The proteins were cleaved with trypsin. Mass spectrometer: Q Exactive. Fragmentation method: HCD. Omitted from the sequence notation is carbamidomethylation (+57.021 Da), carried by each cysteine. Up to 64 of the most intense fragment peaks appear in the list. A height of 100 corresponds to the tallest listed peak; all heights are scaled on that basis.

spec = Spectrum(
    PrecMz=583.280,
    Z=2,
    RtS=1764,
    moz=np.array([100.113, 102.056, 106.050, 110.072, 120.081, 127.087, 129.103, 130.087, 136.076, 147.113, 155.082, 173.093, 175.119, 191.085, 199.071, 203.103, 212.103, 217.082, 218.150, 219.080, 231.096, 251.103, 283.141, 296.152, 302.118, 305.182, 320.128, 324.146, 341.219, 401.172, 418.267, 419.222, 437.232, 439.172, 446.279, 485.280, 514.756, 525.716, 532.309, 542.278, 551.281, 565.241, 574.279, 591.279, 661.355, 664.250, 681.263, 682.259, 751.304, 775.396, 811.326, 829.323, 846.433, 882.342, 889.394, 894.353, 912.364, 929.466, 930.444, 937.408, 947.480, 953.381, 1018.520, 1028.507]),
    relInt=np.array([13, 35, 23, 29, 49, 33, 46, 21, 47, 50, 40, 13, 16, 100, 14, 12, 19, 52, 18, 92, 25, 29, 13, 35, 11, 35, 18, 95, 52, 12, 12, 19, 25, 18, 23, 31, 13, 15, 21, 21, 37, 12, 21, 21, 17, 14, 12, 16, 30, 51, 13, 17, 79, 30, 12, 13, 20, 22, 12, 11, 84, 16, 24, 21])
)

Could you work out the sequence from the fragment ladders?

The 2+ precursor ion, m/z 583.280, has neutral mass 1164.545 Da.

Here is the y series, read from the C-terminus and starting from water plus a proton (19.018):
y1 147.113: +128.095 = K
y2 218.150: +71.037 = A
y3 305.182: +87.032 = S
y4 418.267: +113.085 = L/I
y5 532.309: +114.042 = N
y6 661.355: +129.046 = E
y7 775.396: +114.041 = N
y8 846.433: +71.037 = A
y9 947.480: +101.047 = T
y10 1018.520: +71.040 = A
Interval from the last y ion to the full peptide (MH+): 147.03 = M(+15.99)

b ions in order from the N-terminus, measured from a proton (1.007):
b2 219.080: +218.073 = a gap (could be A + M(+15.99), or M + S, in either order)
b3 320.128: +101.048 = T

The peptide comes out as M(ox)ATANENLSAK, calculated mass 1164.544 Da. These steps cannot tell L from I.

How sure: almost certain
Fragment assignments: imm. E at 102.056; y_1-18 at 129.103; y_1-17 at 130.087; y_1 at 147.113; b_2-64 at 155.082; a_2 at 191.085; y_2 at 218.150; b_2 at 219.080; b_3-18 at 302.118; y_3 at 305.182; b_3 at 320.128; y_4 at 418.267; y_5 at 532.309; precursor-64^2 at 551.281; precursor-18^2 at 574.279; y_6 at 661.355; y_7 at 775.396; y_8 at 846.433; y_9-18 at 929.466; y_9 at 947.480; y_10 at 1018.520